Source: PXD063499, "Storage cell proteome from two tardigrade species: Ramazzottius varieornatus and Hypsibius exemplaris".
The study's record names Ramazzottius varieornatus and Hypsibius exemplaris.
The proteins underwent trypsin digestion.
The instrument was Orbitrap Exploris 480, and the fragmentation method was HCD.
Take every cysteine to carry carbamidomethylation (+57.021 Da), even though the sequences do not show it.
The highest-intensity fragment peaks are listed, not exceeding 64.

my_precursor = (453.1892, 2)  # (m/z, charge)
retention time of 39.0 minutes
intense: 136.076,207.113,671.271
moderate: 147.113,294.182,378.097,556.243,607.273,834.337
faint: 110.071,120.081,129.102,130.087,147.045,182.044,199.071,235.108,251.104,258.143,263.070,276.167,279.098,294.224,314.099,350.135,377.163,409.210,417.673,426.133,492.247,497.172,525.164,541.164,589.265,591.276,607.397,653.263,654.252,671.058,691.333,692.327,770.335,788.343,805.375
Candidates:
- AYDM[Oxidation]DFK (99%)
Elemental formula: C40H56N8O14S; Theoretical neutral mass: 904.3637 Da; Precursor mass error: +0.2 ppm; Share of listed intensity explained: 92%; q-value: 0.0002; Protein's organism: Ramazzottius varieornatus
Peak annotations:
- y1, 147.113
- y2, 294.182
- y3, 409.210
- y4, 556.243
- y5, 671.271
- y6, 834.337
- y6^2+, 417.673
- b2, 235.108
- b3, 350.135
- b4, 497.172
- y1-H2O, 129.102
- y1-NH3, 130.087
- y4-CH4SO, 492.247
- y5-CH4SO, 607.273
- y5-H2O, 653.263
- y5-NH3, 654.252
- y6-CH4SO, 770.335
- a2, 207.113
- int. YD-CO, 251.104
- int. DM[Oxidation], 263.070
- int. YD, 279.098
- int. DM[Oxidation]D, 378.097
- int. YDM[Oxidation], 426.133
- int. DM[Oxidation]DF, 525.164
- int. YDM[Oxidation]D, 541.164
- imm. F, 120.081
- imm. Y, 136.076